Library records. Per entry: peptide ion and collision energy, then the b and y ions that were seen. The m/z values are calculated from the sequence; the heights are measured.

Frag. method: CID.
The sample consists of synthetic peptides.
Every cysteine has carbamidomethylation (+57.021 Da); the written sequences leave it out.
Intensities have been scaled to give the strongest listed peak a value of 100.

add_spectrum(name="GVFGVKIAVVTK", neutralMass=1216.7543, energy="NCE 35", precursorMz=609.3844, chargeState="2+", mass=[248.160, 304.166, 315.713, 347.229, 361.187, 379.760, 386.739, 429.295, 446.297, 457.805, 460.255, 517.334, 531.340, 536.332, 580.874, 588.350, 630.419, 701.434, 758.513, 772.472, 857.582, 871.540, 914.603, 970.608, 1061.672, 1071.656], RelativeIntensity=[18, 4, 1, 12, 11, 5, 2, 1, 7, 14, 10, 15, 100, 5, 11, 2, 25, 8, 41, 9, 8, 20, 18, 26, 8, 19], label=["y2", "b3", "y6++", "y3", "b4", "y7++", "b8++", "y8++", "y4", "y9++", "b5", "y5", "y10++", "b11++", "y11++", "b6", "y6", "b7", "y7", "b8", "y8", "b9", "y9", "b10", "y10", "b11"])

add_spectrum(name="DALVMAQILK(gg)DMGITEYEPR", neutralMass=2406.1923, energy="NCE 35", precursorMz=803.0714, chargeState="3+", mass=[272.172, 282.642, 300.155, 397.688, 399.224, 401.214, 454.230, 482.740, 530.264, 548.261, 564.278, 599.337, 601.301, 605.774, 656.850, 693.320, 722.370, 726.843, 729.360, 750.881, 783.385, 794.368, 807.423, 839.927, 842.444, 857.947, 903.956, 907.452, 922.468, 939.475, 955.528, 964.473, 1004.000, 1004.995, 1054.529, 1068.521, 1095.514, 1111.071, 1117.048, 1146.590, 1197.666, 1210.541, 1312.693, 1443.733, 1500.755, 1613.839], RelativeIntensity=[33, 1, 18, 6, 23, 23, 5, 1, 10, 6, 73, 8, 17, 16, 11, 50, 8, 100, 13, 10, 22, 84, 5, 5, 31, 19, 20, 18, 27, 48, 52, 38, 25, 90, 87, 49, 3, 14, 1, 1, 23, 11, 5, 5, 5, 4], label=["y2", "y4++", "b3", "y6++", "b4", "y3", "y7++", "y8++", "b5", "y9++", "y4", "b10++", "b6", "y10++", "b11++", "y5", "b12++", "y11++", "b7", "b13++", "y12++", "y6", "b14++", "y13++", "b8", "b15++", "y14++", "y7", "b16++", "y15++", "b9", "y8", "b17++", "y16++", "y17++", "b18++", "y9", "y18++", "b19++", "y19++", "b10", "y10", "b11", "b12", "b13", "b14"])

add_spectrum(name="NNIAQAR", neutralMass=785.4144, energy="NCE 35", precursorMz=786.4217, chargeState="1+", mass=[229.093, 246.156, 342.177, 374.215, 413.214, 445.252, 541.273, 558.336, 612.310, 672.379], RelativeIntensity=[28, 6, 100, 8, 24, 21, 42, 39, 35, 17], label=["b2", "y2", "b3", "y3", "b4", "y4", "b5", "y5", "b6", "y6"])

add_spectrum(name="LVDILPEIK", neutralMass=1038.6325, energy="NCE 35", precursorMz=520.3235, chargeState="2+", mass=[213.160, 260.197, 328.187, 414.247, 441.271, 463.781, 486.292, 554.355, 599.376, 712.460, 780.450, 827.487, 893.534, 926.556], RelativeIntensity=[23, 2, 10, 2, 10, 1, 28, 16, 22, 10, 3, 100, 2, 2], label=["b2", "y2", "b3", "y7++", "b4", "y8++", "y4", "b5", "y5", "y6", "b7", "y7", "b8", "y8"])

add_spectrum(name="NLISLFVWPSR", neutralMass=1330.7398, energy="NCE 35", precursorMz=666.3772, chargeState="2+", mass=[228.134, 322.679, 341.218, 359.204, 396.214, 428.250, 452.756, 496.272, 541.334, 545.283, 552.814, 609.356, 644.352, 688.403, 787.471, 791.420, 904.504, 973.551, 991.536, 1104.620, 1157.635], RelativeIntensity=[16, 34, 47, 53, 6, 22, 9, 16, 28, 94, 41, 25, 100, 22, 41, 100, 31, 25, 84, 22, 6], label=["b2", "y5++", "b3", "y3", "y6++", "b4", "y7++", "y8++", "b5", "y4", "y9++", "y10++", "y5", "b6", "b7", "y6", "y7", "b8", "y8", "y9", "b10"])

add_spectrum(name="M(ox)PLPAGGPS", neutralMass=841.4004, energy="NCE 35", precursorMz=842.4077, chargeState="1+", mass=[317.146, 358.180, 455.232, 485.235, 526.269, 583.291, 598.320, 640.312, 695.372, 737.365], RelativeIntensity=[3, 7, 1, 100, 9, 8, 36, 18, 2, 2], label=["y4", "b3", "b4", "y6", "b5", "b6", "y7", "b7", "y8", "b8"])

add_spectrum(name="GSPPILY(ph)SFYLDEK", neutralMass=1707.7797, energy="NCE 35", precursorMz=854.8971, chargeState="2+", mass=[276.155, 391.182, 452.250, 504.266, 565.334, 667.330, 734.344, 782.870, 808.364, 814.398, 901.430, 1042.464, 1144.460, 1257.544, 1467.681], RelativeIntensity=[1, 2, 3, 1, 2, 2, 1, 100, 2, 3, 3, 1, 4, 5, 3], label=["y2", "y3", "b5", "y4", "b6", "y5", "y11++", "y12++", "b7", "y6", "y7", "b9", "y8", "y9", "y11"])

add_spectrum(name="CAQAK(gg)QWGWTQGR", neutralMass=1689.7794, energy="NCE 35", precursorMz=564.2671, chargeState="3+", mass=[175.119, 231.127, 232.075, 324.167, 337.158, 360.199, 401.187, 431.171, 445.717, 461.247, 494.227, 509.746, 522.738, 615.777, 630.815, 647.326, 666.334, 673.309, 704.347, 730.330, 758.841, 765.882, 801.367, 890.427, 987.447, 1018.485, 1044.468], RelativeIntensity=[2, 2, 24, 6, 3, 43, 13, 21, 36, 63, 47, 23, 23, 21, 37, 44, 60, 23, 100, 57, 3, 5, 19, 26, 2, 3, 3], label=["y1", "y4++", "b2", "y5++", "b5++", "y3", "b6++", "b4", "y7++", "y4", "b7++", "y8++", "b8++", "b9++", "y9++", "y5", "y10++", "b5", "y6", "b11++", "b12++", "y12++", "b6", "y7", "b7", "y8", "b8"])